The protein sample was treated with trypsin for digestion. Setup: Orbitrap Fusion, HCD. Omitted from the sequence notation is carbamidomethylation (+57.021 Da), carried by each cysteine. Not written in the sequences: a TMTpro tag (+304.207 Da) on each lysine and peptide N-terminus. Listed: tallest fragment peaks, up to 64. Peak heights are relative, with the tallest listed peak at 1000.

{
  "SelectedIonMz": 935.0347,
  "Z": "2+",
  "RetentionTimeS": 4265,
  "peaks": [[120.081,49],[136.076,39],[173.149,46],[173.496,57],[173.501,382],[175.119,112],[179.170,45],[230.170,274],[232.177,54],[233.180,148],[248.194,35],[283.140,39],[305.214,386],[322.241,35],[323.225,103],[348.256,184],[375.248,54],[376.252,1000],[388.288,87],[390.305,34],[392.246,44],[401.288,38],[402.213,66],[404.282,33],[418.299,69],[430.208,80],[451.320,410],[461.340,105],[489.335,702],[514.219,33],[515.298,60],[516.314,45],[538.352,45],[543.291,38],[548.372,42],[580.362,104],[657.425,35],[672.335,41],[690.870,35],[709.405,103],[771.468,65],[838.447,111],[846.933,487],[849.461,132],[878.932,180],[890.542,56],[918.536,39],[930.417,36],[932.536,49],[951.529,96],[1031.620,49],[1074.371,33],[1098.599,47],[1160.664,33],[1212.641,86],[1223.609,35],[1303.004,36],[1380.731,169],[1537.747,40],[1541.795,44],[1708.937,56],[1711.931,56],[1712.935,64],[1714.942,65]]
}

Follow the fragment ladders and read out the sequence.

The 2+ precursor ion, m/z 935.0347, has neutral mass 1868.055 Da.

y ladder as read from the C-terminus, with water plus a proton (19.018) as the base:
y1 451.320: +432.302 = K(+304.21)
y2 580.362: +129.042 = E
y3 709.405: +129.043 = E
y4 838.447: +129.042 = E
y5 951.529: +113.082 = L/I
y6 1098.599: +147.070 = F
y? 1212.641: +114.042 = possibly N, or G + G
y? 1380.731: +168.090 = a gap that may be A + P (this step gives no order)
Difference between MH+ and the last y ion: 488.33 = a gap that may be A + L/I, after taking off the terminal +304.21 (this step gives no order)

b series, read from the N-terminus, beginning at a proton (1.007):
b1 376.252: +375.245 = A with the terminal +304.21
b2 489.335: +113.083 = L/I
b4 657.425: +168.090 = a gap that may be A + P (this step gives no order)
b? 771.468: +114.043 = possibly N, or G + G
b? 918.536: +147.068 = F
b? 1031.620: +113.084 = L/I
b? 1160.664: +129.044 = E
From: last b ion; to: whole peptide (MH+ - H2O); difference: 690.39 = a stretch that the mass alone does not identify

These steps get as far as AL<gap 168.090><gap 114.043>FLEEEK, leaving the gaps open. I and L are not distinguished.

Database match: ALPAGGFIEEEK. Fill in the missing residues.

PA accounts for the 168.090 gap (calc. 168.090).
GG accounts for the 114.043 gap (calc. 114.043).
Whole peptide: calculated 1868.054 Da, measured 1868.055.

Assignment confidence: 99%
Identified fragments: [(120.081, "imm(F)"), (283.140, "int PAGG"), (305.214, "whole tag"), (348.256, "a(1)"), (376.252, "b(1)"), (430.208, "int PAGGF"), (451.320, "y(1)"), (461.340, "a(2)"), (489.335, "b(2)"), (543.291, "int PAGGFI"), (580.362, "y(2)"), (657.425, "b(4)"), (690.870, "y(10)++"), (709.405, "y(3)"), (771.468, "b(6)"), (838.447, "y(4)"), (890.542, "a(7)"), (918.536, "b(7)"), (951.529, "y(5)"), (1031.620, "b(8)"), (1098.599, "y(6)"), (1160.664, "b(9)"), (1212.641, "y(8)"), (1380.731, "y(10)")]